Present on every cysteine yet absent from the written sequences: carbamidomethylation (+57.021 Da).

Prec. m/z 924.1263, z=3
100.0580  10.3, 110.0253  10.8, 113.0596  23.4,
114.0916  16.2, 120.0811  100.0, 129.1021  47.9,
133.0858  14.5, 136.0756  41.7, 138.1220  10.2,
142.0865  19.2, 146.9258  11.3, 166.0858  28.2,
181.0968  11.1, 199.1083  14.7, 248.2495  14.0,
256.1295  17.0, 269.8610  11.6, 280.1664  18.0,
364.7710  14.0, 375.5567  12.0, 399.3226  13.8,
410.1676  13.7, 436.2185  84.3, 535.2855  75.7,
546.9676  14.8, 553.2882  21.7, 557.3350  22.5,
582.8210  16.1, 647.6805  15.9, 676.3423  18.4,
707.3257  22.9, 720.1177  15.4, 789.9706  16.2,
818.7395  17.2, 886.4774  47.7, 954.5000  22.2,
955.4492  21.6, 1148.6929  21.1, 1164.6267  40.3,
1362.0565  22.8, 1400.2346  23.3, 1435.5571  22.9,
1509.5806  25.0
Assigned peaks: 114.0916 -> a1 | 120.0811 -> Imm-F | 142.0865 -> b1 | 166.0858 -> y1 | 181.0968 -> internal PT-H2O | 199.1083 -> internal PT | 256.1295 -> b2 | 410.1676 -> internal FFD | 436.2185 -> b4-H2O | 535.2855 -> b5-H2O | 553.2882 -> b5 | 582.8210 -> y10++ | 954.5000 -> y8 | 1164.6267 -> y10
Top hit: [Acetyl]-VNPTVFFDITADDEPLGRVSFELF [90%]
Modifications: acetylation on the N-terminus
Formula: C129H188N28O40
Calculated monoisotopic mass: 2769.3538 Da
Backbone bonds with an ion: 6 of 23
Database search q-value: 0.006
Protein match: Peptidyl-prolyl cis-trans isomerase A (Ppia, P17742)
Residues: 2-25
Species: Mus musculus
Neutral mass: 2769.357 Da
Residues whose order the peaks leave open: P3-V5, F6-E14, P15-L16, G17-L23

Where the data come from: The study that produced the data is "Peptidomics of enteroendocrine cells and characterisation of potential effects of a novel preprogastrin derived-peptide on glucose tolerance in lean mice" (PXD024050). The biological material was derived from Mus musculus. The peptides under study were measured in the absence of a protease digestion step. Acquired on Q Exactive.